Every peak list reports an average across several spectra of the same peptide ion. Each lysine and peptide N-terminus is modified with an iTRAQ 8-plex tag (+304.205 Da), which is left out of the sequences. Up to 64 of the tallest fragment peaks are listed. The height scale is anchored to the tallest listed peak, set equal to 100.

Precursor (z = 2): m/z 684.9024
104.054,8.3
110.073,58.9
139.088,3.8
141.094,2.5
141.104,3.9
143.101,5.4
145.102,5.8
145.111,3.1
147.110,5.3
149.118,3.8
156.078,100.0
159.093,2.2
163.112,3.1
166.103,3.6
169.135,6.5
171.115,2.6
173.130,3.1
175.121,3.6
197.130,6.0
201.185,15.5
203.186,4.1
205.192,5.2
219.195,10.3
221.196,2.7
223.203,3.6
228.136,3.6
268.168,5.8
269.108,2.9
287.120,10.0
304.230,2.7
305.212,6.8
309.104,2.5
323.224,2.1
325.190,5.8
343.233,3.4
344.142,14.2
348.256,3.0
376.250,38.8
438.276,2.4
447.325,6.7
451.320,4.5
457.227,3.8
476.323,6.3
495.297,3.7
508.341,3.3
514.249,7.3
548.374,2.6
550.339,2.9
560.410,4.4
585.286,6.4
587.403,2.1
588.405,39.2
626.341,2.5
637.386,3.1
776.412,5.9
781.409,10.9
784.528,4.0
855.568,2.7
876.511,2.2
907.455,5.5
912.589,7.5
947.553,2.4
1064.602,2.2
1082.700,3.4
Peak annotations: 104.054 [Imm-M], 110.073 [Imm-H], 156.078 [y1], 169.135 [int PV-CO], 171.115 [int VA], 197.130 [int PV], 228.136 [int VAG], 268.168 [int PVA], 269.108 [y2-H2O], 287.120 [y2], 305.212 [whole tag], 325.190 [int PVAG], 344.142 [y3], 348.256 [a1], 376.250 [b1], 438.276 [int PVAGL], 447.325 [a2], 457.227 [y4], 495.297 [int PVAGLG], 514.249 [y5], 560.410 [a3], 585.286 [y6], 588.405 [b3], 781.409 [y8], 784.528 [b5], 855.568 [b6], 912.589 [b7], 1082.700 [b9]
First choice: AVIPVAGLGMH [0.99]
Intensity explained: 72% | Bonds covered: 8 of 10 | Protein: UTP--glucose-1-phosphate uridylyltransferase (galF, P0AAB6) | Organism: Escherichia coli

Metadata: This sample is of Escherichia coli origin. Fragmented using HCD.